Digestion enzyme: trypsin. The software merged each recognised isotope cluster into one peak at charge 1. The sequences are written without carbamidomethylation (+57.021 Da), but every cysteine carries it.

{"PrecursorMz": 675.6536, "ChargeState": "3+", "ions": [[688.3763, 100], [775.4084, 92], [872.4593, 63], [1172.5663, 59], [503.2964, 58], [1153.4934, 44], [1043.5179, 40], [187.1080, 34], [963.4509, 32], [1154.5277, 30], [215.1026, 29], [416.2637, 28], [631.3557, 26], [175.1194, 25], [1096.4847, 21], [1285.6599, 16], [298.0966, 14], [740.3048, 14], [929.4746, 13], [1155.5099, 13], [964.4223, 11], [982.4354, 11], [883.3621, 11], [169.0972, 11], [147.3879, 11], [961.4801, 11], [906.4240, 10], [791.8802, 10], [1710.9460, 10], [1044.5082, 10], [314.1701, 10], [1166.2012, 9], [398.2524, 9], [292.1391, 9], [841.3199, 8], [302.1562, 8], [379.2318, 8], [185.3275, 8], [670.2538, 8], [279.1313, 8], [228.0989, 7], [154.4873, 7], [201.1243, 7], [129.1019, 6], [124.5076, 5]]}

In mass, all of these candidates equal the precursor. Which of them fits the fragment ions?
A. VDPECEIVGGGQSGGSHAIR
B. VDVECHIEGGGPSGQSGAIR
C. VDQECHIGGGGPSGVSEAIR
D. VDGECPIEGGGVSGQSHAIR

Option: B; peptide: VDVECHIEGGGPSGQSGAIR. Matched b and y ion counts: 3 for A, 19 for B, 3 for C and 3 for D.

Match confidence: confident
Ions assigned: y1 175.1194 | y4 416.2637 | y5 503.2964 | y6 631.3557 | y7 688.3763 | y8 775.4084 | y9 872.4593 | y10 929.4746 | y12 1043.5179 | y13 1172.5663 | y14 1285.6599 | y16++ 791.8802 | y19++ 963.4509 | b2 215.1026 | b3 314.1701 | b6 740.3048 | b8 982.4354 | b10 1096.4847 | b11 1153.4934 | y4-H2O 398.2524 | b8-H2O 964.4223 | a2 187.1080 | internal-CH 298.0966